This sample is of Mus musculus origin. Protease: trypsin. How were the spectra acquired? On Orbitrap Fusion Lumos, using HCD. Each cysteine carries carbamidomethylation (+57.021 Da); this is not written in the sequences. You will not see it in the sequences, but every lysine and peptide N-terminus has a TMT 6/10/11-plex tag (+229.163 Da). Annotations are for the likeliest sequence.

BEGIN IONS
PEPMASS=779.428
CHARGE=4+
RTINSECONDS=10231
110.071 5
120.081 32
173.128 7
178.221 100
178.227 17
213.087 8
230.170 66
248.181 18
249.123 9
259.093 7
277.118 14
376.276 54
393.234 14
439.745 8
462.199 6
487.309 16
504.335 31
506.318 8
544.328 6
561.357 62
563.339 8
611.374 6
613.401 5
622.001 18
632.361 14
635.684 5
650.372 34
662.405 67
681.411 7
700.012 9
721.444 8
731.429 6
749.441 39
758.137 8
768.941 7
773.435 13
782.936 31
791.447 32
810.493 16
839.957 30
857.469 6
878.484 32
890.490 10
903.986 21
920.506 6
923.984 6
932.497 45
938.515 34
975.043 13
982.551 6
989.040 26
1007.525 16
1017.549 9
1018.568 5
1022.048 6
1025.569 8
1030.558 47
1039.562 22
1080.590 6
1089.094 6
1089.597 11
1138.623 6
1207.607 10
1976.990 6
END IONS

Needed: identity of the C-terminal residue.
That is lysine (K).

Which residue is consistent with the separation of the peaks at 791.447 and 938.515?
Taking the difference yields 147.068, in agreement with phenylalanine (F), residue mass 147.068.

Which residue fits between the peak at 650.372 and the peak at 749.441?
Subtraction gives 99.069, which matches the residue mass of valine (V) (99.068).

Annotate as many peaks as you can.
376.276 -> y1, 504.335 -> y2, 561.357 -> y3, 662.405 -> y4, 791.447 -> y5, 938.515 -> y6, 1138.623 -> y8, 393.234 -> b1, 506.318 -> b2, 563.339 -> b3, 650.372 -> b4, 749.441 -> b5, 878.484 -> b6, 1007.525 -> b7, 1207.607 -> b9, 782.936 -> b10(2+), 839.957 -> b11(2+), 903.986 -> b12(2+), 932.497 -> b13(2+), 989.040 -> b14(2+), 1039.562 -> b15(2+), 1089.094 -> b16(2+), 487.309 -> y2-17, 544.328 -> y3-17, 773.435 -> y5-18, 920.506 -> y6-18, 632.361 -> b4-18, 731.429 -> b5-18, 923.984 -> b13-17(2+), 1030.558 -> b15-18(2+), 1080.590 -> b16-17(2+), 721.444 -> a5, 249.123 -> internal FE-28, 259.093 -> internal EE, 277.118 -> internal FE, 120.081 -> Imm-F, 230.170 -> whole tag, 1089.597 -> b16(2+)+i

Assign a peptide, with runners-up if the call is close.
* YIGSVEEAEKNQGLTVFETGQK (secure, 99%)

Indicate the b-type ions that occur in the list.
b1, b2, b3, b4, b5, b6, b7, b9, b10, b11, b12, b13, b14, b15 and b16.

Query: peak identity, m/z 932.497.
The ion b13(2+) gives the peak at m/z 932.497; it corresponds to the first 13 residues (YIGSVEEAEKNQG), charge 2+.